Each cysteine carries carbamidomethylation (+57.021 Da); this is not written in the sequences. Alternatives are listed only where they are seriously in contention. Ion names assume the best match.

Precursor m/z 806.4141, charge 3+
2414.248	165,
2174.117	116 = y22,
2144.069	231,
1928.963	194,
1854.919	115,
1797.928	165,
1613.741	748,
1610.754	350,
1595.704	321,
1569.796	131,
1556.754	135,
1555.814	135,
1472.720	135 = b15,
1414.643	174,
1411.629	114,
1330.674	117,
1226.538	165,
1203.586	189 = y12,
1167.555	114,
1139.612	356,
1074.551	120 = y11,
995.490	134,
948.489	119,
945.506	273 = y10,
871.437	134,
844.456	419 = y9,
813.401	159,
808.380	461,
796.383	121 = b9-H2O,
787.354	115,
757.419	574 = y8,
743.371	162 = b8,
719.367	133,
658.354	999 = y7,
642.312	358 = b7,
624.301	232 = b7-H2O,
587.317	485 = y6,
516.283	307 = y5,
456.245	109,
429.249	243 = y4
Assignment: GDAPTTVTATTVVEETSVAASPQGK (0.99)
Mods: none; Theoretical neutral mass: 2416.1969 Da; Bond coverage: 12 of 24; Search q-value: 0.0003; Precursor neutral mass: 2416.220 Da; Order not shown by the fragments: G1-A3, P4-V7, A9-V13, P22-K25

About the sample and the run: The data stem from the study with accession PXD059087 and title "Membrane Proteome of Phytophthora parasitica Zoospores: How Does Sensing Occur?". Source species: Phytophthora nicotianae. Sample conditions: material: zoospore flagella membrane fraction; time: zoospore stage; medium: V8 liquid medium, then 2% water agar for 7 days, zoospores released in water; extract: membrane-enriched (Mem-PER), SDS-PAGE gel band in-gel tryptic digest. Digest: trypsin. Measured on timsTOF Pro.